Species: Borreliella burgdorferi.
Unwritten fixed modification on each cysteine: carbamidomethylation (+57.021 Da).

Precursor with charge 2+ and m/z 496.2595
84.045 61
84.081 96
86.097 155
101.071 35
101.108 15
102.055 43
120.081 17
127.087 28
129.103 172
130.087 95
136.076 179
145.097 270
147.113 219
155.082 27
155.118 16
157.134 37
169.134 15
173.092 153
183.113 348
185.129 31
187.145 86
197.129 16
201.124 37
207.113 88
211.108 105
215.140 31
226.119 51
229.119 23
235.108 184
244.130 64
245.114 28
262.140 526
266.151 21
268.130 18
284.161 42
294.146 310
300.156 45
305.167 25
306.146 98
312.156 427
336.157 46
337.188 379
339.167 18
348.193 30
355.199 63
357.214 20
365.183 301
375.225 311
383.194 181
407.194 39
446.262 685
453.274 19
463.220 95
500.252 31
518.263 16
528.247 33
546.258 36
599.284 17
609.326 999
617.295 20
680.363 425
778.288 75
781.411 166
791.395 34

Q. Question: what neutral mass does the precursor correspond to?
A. 990.504 Da, obtained as 2 × (m/z − 1.00728).

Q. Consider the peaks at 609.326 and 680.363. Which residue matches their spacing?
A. A gap of 71.037 fits alanine (A), residue mass 71.037.

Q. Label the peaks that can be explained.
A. 147.113 -> y1 +K, 262.140 -> y2 +D, 375.225 -> y3 +L, 446.262 -> y4 +A, 609.326 -> y5 +Y, 305.167 -> y5²⁺, 680.363 -> y6 +A, 781.411 -> y7 +T, 211.108 -> b2 +[Glu->pyro-Glu]-EV, 312.156 -> b3 +T, 383.194 -> b4 +A, 546.258 -> b5 +Y, 617.295 -> b6 +A, 129.103 -> y1-H2O, 130.087 -> y1-NH3, 244.130 -> y2-H2O, 245.114 -> y2-NH3, 357.214 -> y3-H2O, 294.146 -> b3-H2O, 365.183 -> b4-H2O, 528.247 -> b5-H2O, 599.284 -> b6-H2O, 84.045 -> a1, 183.113 -> a2, 284.161 -> a3, 355.199 -> a4, 518.263 -> a5, 145.097 -> int. TA-CO, 155.082 -> int. TA-H2O, 157.134 -> int. AL-CO, 173.092 -> int. TA, 185.129 -> int. AL, 201.124 -> int. VT, 207.113 -> int. AY-CO, 229.119 -> int. LD, 235.108 -> int. AY, 300.156 -> int. ALD, 306.146 -> int. AYA, 336.157 -> int. TAY, 348.193 -> int. YAL, 407.194 -> int. TAYA, 463.220 -> int. YALD, 84.081 -> immonium K-NH3, 86.097 -> immonium L/I, 101.108 -> immonium K, 102.055 -> immonium E, 136.076 -> immonium Y

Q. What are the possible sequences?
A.
* [Glu->pyro-Glu]-EVTAYALDK (confidence 99%)

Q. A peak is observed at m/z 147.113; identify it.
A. m/z 147.113: y1, the last residue (K), charge 1+.